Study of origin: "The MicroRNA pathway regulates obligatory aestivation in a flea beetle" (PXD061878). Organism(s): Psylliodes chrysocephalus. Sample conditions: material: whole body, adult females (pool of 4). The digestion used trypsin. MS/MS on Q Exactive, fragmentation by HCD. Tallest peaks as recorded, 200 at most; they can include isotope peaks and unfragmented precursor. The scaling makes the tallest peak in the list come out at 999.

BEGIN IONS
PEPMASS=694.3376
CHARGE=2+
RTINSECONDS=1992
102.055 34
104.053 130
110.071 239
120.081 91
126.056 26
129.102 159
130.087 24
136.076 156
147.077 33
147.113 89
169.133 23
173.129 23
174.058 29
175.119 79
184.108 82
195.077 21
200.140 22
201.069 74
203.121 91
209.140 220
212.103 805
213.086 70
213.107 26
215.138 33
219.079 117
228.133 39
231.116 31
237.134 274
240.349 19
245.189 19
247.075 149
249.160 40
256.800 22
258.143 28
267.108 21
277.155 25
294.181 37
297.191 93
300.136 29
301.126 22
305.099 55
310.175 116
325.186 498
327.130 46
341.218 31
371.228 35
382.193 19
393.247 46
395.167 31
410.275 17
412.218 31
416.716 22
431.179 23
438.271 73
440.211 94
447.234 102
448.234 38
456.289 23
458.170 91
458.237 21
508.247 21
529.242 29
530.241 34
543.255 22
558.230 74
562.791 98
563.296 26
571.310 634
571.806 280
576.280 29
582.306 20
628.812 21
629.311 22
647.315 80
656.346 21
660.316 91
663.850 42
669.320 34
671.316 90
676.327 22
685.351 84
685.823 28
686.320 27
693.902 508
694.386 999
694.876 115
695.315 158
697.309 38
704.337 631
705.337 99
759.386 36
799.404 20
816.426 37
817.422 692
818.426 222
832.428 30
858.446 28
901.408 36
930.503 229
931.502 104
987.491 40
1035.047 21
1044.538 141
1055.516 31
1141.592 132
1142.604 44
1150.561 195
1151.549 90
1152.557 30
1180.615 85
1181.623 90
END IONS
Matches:
1) MDPNIIGAEHYK 99%
PTMs: none | Calculated mass: 1386.6602 Da | Source protein: ATP synthase subunit beta (PSYICH_LOCUS10510, A0A9P0GE64) | Species: Psylliodes chrysocephalus | Neutral mass: 1386.661 Da | Peptide ends: one end was not made by the enzyme | Residues whose order the peaks leave open: none
Marked peaks: 147.113 y1, 310.175 y2, 447.234 y3, 576.280 y4, 647.315 y5, 704.337 y6, 817.422 y7, 930.503 y8, 1044.538 y9, 1141.592 y10, 571.310 y10^2, 628.812 y11^2, 247.075 b2, 458.170 b4, 129.102 y1-H2O, 130.087 y1-NH3, 629.311 y5-H2O, 799.404 y7-H2O, 562.791 y10-NH3^2, 219.079 a2, 685.823 parent-NH3^2, 184.108 int(PN-CO), 200.140 int(NI-CO), 212.103 int(PN), 213.086 int(DP), 228.133 int(NI), 267.108 int(EH), 325.186 int(PNI), 327.130 int(DPN), 341.218 int(NII), 395.167 int(GAEH), 438.271 int(PNII), 440.211 int(DPNI), 102.055 imm E, 104.053 imm M, 110.071 imm H, 136.076 imm Y, 213.107 int(PN)+i, 448.234 y3+i, 563.296 y10-NH3^2+i, 686.320 parent-NH3^2+i, 705.337 y6+i, 818.426 y7+i, 931.502 y8+i, 1142.604 y10+i